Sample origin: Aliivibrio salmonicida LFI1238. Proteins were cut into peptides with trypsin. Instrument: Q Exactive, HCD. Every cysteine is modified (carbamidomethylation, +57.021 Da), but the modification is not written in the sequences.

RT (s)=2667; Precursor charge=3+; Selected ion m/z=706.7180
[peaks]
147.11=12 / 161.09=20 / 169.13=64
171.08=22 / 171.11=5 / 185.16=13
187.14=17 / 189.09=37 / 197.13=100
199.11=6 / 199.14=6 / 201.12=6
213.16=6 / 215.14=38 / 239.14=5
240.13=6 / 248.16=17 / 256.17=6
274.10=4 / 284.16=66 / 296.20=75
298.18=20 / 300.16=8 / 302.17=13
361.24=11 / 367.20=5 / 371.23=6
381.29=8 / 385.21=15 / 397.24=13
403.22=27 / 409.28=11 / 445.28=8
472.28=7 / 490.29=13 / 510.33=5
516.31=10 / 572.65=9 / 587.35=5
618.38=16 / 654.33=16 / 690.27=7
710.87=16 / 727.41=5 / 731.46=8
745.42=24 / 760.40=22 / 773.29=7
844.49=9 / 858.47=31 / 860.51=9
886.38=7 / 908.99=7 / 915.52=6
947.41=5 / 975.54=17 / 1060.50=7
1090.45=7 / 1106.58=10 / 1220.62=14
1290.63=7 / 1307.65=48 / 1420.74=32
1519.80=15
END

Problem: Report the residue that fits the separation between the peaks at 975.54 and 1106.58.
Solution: The gap amounts to 131.04; the matching residue is methionine (M) at residue mass 131.04.

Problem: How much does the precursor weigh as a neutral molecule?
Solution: 2117.132 Da, where the mass equals 3 times (m/z − 1.00728).

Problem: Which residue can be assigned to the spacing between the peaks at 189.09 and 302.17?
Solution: Gap: 113.08 | Match: leucine or isoleucine (L/I) | Residue mass: 113.08

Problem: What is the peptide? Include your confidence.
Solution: STLTPVVISNMDEIKELTK (prob. 99%)

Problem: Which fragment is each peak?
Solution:
ion	m/z
y1	147.11
y2	248.16
y3	361.24
y4	490.29
y5	618.38
y6	731.46
y7	860.51
y8	975.54
y9	1106.58
y10	1220.62
y11	1307.65
y11 2+	654.33
y12	1420.74
y12 2+	710.87
y13	1519.80
y13 2+	760.40
y15 2+	858.47
y16 2+	908.99
b2	189.09
b3	302.17
b4	403.22
y4-H2O	472.28
y11-NH3	1290.63
b2-H2O	171.08
b3-H2O	284.16
b4-H2O	385.21
a2	161.09
int PV-CO	169.13
int TP-CO	171.11
int VI-CO	185.16
int TL-CO	187.14
int PV	197.13
int TP	199.11
int VV	199.14
int IS	201.12
int VI	213.16
int TL	215.14
int PVV	296.20
int TPV	298.18
int EIK	371.23
int TPVV	397.24
int PVVI	409.28
Likely co-fragmented peptide: SGETEDATIADLAVGTAAGQIK (3+), giving b3 274.10, y4 445.28, y5 516.31, y6 587.35, y8 745.42, y9 844.49, y10 915.52, b11 1090.45